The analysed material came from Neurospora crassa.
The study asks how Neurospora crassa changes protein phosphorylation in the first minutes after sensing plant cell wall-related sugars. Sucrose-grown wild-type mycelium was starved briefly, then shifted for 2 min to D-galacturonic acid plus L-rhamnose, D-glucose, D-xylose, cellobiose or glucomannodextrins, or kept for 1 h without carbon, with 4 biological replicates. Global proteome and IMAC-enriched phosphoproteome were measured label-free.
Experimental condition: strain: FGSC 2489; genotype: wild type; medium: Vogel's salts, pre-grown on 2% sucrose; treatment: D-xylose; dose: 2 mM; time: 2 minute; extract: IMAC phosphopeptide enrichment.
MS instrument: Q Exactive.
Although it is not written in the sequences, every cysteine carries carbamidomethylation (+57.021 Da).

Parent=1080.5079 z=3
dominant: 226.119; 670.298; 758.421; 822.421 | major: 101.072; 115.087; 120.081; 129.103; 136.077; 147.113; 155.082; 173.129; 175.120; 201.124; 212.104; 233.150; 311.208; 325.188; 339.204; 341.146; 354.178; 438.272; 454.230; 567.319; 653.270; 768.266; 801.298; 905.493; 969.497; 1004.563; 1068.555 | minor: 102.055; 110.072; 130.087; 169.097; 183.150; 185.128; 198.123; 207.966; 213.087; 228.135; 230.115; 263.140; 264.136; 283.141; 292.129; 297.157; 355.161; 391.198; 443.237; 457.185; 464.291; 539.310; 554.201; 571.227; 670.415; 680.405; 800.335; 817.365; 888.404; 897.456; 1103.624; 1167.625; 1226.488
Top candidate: unknown